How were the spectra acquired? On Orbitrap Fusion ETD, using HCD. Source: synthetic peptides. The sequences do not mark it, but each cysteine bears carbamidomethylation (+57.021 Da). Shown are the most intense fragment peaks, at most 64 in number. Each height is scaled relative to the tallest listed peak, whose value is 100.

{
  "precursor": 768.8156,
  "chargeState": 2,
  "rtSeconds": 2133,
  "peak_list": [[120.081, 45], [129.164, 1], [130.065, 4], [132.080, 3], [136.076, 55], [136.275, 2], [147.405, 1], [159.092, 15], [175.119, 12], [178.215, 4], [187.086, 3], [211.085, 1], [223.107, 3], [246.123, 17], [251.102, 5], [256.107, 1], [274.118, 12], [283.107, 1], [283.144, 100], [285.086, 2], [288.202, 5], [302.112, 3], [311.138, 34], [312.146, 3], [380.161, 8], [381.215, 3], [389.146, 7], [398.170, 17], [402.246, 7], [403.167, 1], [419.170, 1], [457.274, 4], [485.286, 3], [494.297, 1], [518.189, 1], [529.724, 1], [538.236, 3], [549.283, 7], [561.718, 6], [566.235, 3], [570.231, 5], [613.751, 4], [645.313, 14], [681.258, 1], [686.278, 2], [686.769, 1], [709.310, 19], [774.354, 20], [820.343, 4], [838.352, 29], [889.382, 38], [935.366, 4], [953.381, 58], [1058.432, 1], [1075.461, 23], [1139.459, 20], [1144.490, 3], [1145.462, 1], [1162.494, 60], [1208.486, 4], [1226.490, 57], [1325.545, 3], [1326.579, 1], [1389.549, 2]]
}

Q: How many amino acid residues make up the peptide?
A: Number of residues: 11.

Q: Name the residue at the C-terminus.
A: It is arginine (R).

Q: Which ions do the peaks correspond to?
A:
mz,ion
120.081,imm. F
136.076,imm. Y
159.092,imm. W
175.119,y_1
223.107,int. YS-CO
246.123,int. SW-CO
251.102,int. YS
256.107,int. SW-H2O
274.118,int. SW
283.144,a_2
288.202,y_2
302.112,int. WD
311.138,b_2
312.146,b_2 iso1
380.161,b_3-H2O
389.146,int. SWD
398.170,b_3
402.246,y_3
485.286,y_4-CH4SO
518.189,int. SWDE
538.236,y_8-CH4SO²⁺
549.283,y_4
561.718,y_8-NH3²⁺
566.235,b_4-H2O
570.231,y_8²⁺
613.751,y_9²⁺
645.313,y_5-CH4SO
681.258,b_5-H2O
686.278,y_10-H2O²⁺
686.769,y_10-NH3²⁺
709.310,y_5
774.354,y_6-CH4SO
820.343,y_6-H2O
838.352,y_6
889.382,y_7-CH4SO
935.366,y_7-H2O
953.381,y_7
1075.461,y_8-CH4SO
1139.459,y_8
1162.494,y_9-CH4SO
1208.486,y_9-H2O
1226.490,y_9
1325.545,y_10-CH4SO
1389.549,y_10

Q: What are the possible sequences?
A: FYSWDECM(ox)NLR (confidence 99%)

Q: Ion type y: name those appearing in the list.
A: y1, y2, y3, y4, y5, y6, y7, y8, y9 and y10.

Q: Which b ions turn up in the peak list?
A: b2 and b3.

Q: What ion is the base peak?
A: m/z 283.144 is due to a_2, that is, the first 2 residues (FY), charge 1+, minus CO.